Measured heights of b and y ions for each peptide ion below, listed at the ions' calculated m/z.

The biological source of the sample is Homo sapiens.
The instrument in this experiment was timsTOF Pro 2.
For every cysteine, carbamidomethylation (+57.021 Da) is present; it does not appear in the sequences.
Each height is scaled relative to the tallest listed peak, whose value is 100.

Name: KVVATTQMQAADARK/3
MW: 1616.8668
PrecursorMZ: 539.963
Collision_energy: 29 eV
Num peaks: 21
327.2391 58 b3
364.7187 58 b7++
374.2510 44 y3
445.7293 47 y8++
489.2780 78 y4
499.3239 17 b5
560.2824 68 y10++
560.3151 90 y5
600.3715 44 b6
610.8062 86 y11++
631.3522 100 y6
695.8590 66 y13++
728.4301 97 b7
736.3879 34 b14++
759.4108 54 y7
859.4706 39 b8
890.4512 41 y8
1018.5098 75 y9
1058.5663 46 b10
1119.5575 93 y10
1220.6052 19 y11

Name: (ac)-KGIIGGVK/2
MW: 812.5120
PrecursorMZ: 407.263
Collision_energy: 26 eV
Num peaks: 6
246.1812 29 y2
303.2027 38 y3
341.2183 32 b3
360.2242 31 y4
473.3082 90 y5
586.3923 100 y6

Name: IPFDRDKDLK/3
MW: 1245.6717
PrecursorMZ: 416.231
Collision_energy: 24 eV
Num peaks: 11
260.1969 41 y2
375.2238 19 y3
436.7349 68 b7++
494.2484 84 b8++
518.7747 100 y8++
567.3011 83 y9++
744.3675 33 b6
872.4625 54 b7
889.4738 36 y7
987.4894 17 b8
1036.5422 16 y8

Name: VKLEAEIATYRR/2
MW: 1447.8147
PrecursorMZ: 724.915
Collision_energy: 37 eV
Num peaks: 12
341.2547 29 b3
470.2973 80 b4
595.3311 49 y4
666.3682 45 y5
779.4523 71 y6
783.4611 100 b7
854.4982 92 b8
908.4948 75 y7
979.5320 20 y8
1108.5746 51 y9
1221.6586 53 y10
1274.7103 20 b11

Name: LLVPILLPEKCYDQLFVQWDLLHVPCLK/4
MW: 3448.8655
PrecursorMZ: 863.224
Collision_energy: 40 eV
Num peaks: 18
227.1754 15 b2
326.2438 33 b3
423.2966 40 b4
490.2915 36 y8++
517.2803 100 y4
536.3807 30 b5
616.3487 61 y5
640.8446 15 y10++
704.8739 61 y11++
753.4076 76 y6
754.4081 15 y12++
827.9423 72 y13++
866.4917 16 y7
948.5137 15 y15++
1094.6027 36 y9
1280.6820 94 y10
1344.6693 73 y21++
1401.2113 45 y22++

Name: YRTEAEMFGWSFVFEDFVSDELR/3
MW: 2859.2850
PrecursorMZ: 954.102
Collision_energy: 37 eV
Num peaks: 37
288.2030 12 y2
417.2456 31 y3
421.2194 61 b3
433.2243 35 y7++
514.7289 33 b8++
532.2725 60 y4
543.2397 40 b9++
550.2620 29 b4
555.2591 52 y9++
619.3046 100 y5
621.2991 31 b5
628.7933 14 y10++
636.2793 68 b10++
678.3275 26 y11++
679.7953 45 b11++
718.3730 71 y6
750.3417 33 b6
751.8618 71 y12++
753.3295 39 b12++
802.8638 30 b13++
865.4414 95 y7
876.3979 15 b14++
940.9193 63 b15++
980.4683 27 y8
998.4327 30 b16++
1028.4506 54 b8
1085.4720 90 b9
1109.5110 29 y9
1256.5793 64 y10
1271.5514 88 b10
1287.0519 14 b21++
1355.6478 12 y11
1358.5834 57 b11
1502.7162 56 y12
1505.6519 12 b12
1589.7482 65 y13
1604.7202 13 b13

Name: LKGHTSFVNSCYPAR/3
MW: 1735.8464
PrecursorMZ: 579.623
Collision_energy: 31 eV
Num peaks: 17
343.2088 35 y3
386.2110 24 b7++
435.7452 52 b8++
436.2667 45 b4
506.2722 100 y4
536.2827 21 b10++
624.3464 38 b6
666.3028 22 y5
753.3348 38 y6
771.4148 34 b7
812.3884 10 y14++
867.3777 45 y7
870.4832 41 b8
966.4462 29 y8
984.5261 11 b9
1071.5582 25 b10
1231.5889 9 b11

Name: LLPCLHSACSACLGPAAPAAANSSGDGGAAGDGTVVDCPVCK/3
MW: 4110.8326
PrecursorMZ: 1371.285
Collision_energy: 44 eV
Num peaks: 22
324.2282 3 b3
663.2953 18 y5
734.4018 9 b6
877.3906 15 y7
1009.9841 12 b20++
1052.5016 8 b9
1167.0103 10 y25++
1189.5562 12 b24++
1202.5288 3 y26++
1210.5707 8 b11
1286.5737 11 y28++
1304.0911 12 b27++
1368.1204 3 b29++
1371.6265 100 y30++
1377.6138 3 y13
1403.6389 13 b30++
1483.6854 6 b13
1489.6631 15 b32++
1540.7069 3 b14
1618.2319 17 b35++
1646.2103 8 y35++
1677.7207 13 y17

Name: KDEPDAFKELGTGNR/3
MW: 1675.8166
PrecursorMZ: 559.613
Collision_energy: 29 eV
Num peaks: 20
244.1292 45 b2
289.1619 41 y2
346.1833 25 y3
373.1718 12 b3
437.7407 100 y8++
447.2310 46 y4
504.2525 92 y5
546.7935 66 y10++
585.2515 31 b5
587.2930 35 b10++
617.3365 81 y6
652.8333 60 y12++
656.2886 12 b6
746.3792 47 y7
803.3570 82 b7
874.4741 15 y8
931.4520 12 b8
1021.5425 29 y9
1060.4945 14 b9
1304.6593 26 y12

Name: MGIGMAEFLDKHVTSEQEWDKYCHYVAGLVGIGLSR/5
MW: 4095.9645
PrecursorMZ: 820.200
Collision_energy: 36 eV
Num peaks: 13
302.1533 20 b3
351.2189 100 y7++
375.2350 94 y3
432.2565 84 y4
545.3406 75 y5
602.3621 16 y6
665.8177 86 b12++
671.3855 17 y13++
701.4304 39 y7
832.9325 59 y15++
871.5359 72 y9
950.4474 78 b9
1041.6415 95 y11